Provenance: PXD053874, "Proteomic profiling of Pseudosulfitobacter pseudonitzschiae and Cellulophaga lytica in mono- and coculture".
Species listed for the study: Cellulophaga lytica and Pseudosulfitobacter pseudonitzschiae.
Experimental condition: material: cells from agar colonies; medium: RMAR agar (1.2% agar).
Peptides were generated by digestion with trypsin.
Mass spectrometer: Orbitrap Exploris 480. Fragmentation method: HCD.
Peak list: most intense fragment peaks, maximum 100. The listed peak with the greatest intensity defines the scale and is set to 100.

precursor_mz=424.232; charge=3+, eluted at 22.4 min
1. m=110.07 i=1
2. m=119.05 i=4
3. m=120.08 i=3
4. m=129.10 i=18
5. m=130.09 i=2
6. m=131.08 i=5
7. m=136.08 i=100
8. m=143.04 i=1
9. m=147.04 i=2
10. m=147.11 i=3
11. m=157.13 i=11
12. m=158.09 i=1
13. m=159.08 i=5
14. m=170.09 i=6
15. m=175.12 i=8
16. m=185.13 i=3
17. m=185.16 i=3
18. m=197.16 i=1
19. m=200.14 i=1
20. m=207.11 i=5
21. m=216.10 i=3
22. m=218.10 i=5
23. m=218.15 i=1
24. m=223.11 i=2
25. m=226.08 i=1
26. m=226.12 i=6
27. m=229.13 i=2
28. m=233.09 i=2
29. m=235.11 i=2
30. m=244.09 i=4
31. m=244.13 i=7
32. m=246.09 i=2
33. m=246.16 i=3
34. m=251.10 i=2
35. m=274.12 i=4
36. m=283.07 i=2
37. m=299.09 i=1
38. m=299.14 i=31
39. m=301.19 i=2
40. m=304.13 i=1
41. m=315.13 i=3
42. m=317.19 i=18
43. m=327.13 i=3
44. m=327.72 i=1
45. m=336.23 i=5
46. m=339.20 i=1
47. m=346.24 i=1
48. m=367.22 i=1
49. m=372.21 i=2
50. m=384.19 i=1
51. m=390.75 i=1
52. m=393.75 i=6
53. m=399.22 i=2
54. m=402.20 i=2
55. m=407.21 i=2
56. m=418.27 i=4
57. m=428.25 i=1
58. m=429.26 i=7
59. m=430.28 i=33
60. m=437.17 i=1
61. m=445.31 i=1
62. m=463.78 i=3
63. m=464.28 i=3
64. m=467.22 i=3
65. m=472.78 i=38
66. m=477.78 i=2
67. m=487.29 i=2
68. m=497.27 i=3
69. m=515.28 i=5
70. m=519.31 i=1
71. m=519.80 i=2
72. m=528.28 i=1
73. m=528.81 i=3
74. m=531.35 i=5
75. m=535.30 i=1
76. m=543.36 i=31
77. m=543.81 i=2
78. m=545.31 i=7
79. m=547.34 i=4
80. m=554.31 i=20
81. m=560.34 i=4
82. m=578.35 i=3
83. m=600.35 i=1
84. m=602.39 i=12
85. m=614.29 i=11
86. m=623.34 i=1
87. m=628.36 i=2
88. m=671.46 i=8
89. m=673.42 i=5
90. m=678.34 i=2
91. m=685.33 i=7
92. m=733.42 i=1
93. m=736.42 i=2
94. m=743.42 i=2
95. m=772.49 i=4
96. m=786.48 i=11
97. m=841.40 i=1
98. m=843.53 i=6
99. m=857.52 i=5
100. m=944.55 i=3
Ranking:
1. YYSADKLIAAR: 0.99
Mods: none; Molecular formula: C58H91N15O17; Explained intensity: 66%; Backbone bonds with an ion: 10 of 10; Source protein: Pyruvate carboxylase (Celly_2420, F0RHH1); Location: 443-453; Protein's organism: Cellulophaga lytica; Termini: one end was not made by the enzyme; Residues the ladder does not order: none
Identified fragments:
ion	m/z
internal SA-CO	131.08
imm(Y)	136.08
internal IA-CO	157.13
y1-NH3+	158.09
internal SA	159.08
y1+	175.12
internal IA	185.13
internal YS-CO	223.11
y2-NH3+	229.13
internal YS-H2O	233.09
internal DK	244.13
y2+	246.16
internal YS	251.10
a2+	299.14
y3+	317.19
b2+	327.13
y6-NH3++	327.72
y6++	336.23
y7++	393.75
internal SADK	402.20
internal ADKL	428.25
y8++	429.26
y4+	430.28
internal YSAD	437.17
y9-H2O++	463.78
y9-H2O++ 13C	464.28
y9++	472.78
y5+	543.36
y10-H2O++	545.31
y10++	554.31
y6+	671.46
y7+	786.48
b7+	841.40
y8+	857.52
y9+	944.55